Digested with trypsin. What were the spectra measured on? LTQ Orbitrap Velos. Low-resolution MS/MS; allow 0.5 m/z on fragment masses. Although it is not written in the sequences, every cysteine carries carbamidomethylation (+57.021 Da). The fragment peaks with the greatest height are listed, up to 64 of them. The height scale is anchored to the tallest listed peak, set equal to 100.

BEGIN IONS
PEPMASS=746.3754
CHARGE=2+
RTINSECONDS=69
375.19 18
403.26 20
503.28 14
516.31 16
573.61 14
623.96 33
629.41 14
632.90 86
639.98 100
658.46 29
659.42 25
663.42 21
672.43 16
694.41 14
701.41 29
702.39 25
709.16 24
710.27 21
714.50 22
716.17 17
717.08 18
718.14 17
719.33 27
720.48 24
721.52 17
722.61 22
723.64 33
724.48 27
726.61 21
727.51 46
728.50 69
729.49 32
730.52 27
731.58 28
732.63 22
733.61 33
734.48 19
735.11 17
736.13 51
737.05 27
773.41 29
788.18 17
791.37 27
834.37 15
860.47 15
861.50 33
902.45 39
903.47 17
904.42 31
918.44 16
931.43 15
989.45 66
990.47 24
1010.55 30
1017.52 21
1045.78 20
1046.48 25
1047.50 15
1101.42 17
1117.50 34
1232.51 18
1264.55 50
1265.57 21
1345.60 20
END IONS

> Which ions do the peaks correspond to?
ion	m/z
y6	658.46
y7	773.41
y8	902.45
y9	989.45
y10	1117.50
y11	1264.55
y11++	632.90
b3	375.19
b4	503.28
b6	719.33
b7	834.37
b8	931.43
b10	1101.42
b11	1232.51
b12	1345.60
b6-H2O	701.41
y8 iso1	903.47
y9 iso1	990.47
y11 iso1	1265.57

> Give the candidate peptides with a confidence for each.
  NIFQSEDPVAMIK - 99%

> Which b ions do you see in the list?
b3, b4, b6, b7, b8, b10, b11 and b12.